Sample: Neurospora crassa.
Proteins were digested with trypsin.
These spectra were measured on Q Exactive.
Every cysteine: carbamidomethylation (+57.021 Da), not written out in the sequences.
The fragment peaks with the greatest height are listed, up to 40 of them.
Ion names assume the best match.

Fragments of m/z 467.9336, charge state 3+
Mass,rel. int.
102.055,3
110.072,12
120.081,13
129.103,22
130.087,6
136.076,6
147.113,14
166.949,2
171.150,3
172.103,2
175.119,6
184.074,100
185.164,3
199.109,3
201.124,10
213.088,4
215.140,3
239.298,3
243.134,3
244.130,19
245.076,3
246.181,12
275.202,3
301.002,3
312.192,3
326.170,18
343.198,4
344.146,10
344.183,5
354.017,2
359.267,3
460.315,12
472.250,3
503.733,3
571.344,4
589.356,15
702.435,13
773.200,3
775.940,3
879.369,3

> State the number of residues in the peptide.
13 amino acid residues.

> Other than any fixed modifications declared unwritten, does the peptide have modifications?
No modifications to list.

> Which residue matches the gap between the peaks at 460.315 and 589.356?
Gap: 129.041 | Match: glutamate (E) | Residue mass: 129.043

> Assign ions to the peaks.
y1 = 147.113, y2 = 246.181, y3 = 359.267, y4 = 460.315, y5 = 589.356, y6 = 702.435, b3 = 244.130, b4 = 343.198, y1-H2O = 129.103, y1-NH3 = 130.087, y5-H2O = 571.344, internal IET-H2O = 326.170, internal VED = 344.146, internal IET = 344.183, imm E = 102.055

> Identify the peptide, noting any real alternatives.
SGVVEDLIETLVK - 99%

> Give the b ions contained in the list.
b3 and b4.

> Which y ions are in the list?
y1, y2, y3, y4, y5 and y6.

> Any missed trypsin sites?
Missed sites: 0.

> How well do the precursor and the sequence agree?
Since the calculated m/z is 467.9327, the error works out to +1.9 ppm.